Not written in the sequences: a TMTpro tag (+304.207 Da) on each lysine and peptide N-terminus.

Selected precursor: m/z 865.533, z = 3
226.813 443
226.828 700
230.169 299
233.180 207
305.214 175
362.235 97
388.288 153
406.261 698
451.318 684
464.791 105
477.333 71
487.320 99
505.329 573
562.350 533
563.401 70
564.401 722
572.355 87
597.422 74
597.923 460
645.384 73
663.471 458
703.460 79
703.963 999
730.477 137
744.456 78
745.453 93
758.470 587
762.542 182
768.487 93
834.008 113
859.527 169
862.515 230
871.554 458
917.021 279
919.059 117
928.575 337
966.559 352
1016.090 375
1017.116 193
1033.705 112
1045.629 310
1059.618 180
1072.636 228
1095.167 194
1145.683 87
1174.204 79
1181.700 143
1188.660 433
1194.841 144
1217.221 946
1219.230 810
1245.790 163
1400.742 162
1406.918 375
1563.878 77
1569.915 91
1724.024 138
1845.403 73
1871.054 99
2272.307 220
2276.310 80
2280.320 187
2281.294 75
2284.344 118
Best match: TVGPVLGMEPDKVVLK
Confidence in the match: almost certain, 99%
PTMs: only the fixed ones
Elemental formula: C100[13C]21H207N21[15N]6O31S
Calculated monoisotopic mass: 2593.5699 Da
Intensity explained: 66%
Protein: Penicillin-binding protein (Bd2460, Q6MKD9)
Location: 101-116
Protein's organism: Bdellovibrio bacteriovorus
Precursor neutral mass: 2593.577 Da
Order not shown by the fragments: P4-V5, P10-D11
Peak assignments: cleaved tag = 305.214 | b1 = 406.261 | y1 = 451.318 | a2 = 477.333 | b2-18 = 487.320 | b2 = 505.329 | b3 = 562.350 | y2 = 564.401 | y5^2 = 597.923 | internal PDK = 645.384 | y3 = 663.471 | y7^2 = 703.963 | a5 = 730.477 | internal PDKV = 744.456 | b5 = 758.470 | y4 = 762.542 | y8^2 = 768.487 | y9^2 = 834.008 | precursor-18^3 = 859.527 | y10^2 = 862.515 | b6 = 871.554 | b12^2 = 917.021 | y11^2 = 919.059 | b7 = 928.575 | b13^2 = 966.559 | b14^2 = 1016.090 | y13^2 = 1017.116 | y14^2 = 1045.629 | b8 = 1059.618 | b15^2 = 1072.636 | y15^2 = 1095.167 | b9 = 1188.660 | y5 = 1194.841 | b11 = 1400.742 | y7 = 1406.918 | y10 = 1724.024

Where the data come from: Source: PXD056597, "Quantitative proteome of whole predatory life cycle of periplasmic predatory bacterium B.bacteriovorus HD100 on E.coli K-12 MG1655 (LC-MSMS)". The biological material was derived from Bdellovibrio bacteriovorus HD100. Experimental condition: strain: HD100 and K-12 MG1655; material: cell pellet; genotype: wild type; medium: Ca/HEPES buffer. Proteins were digested with trypsin. Acquisition was done on Orbitrap Fusion Lumos.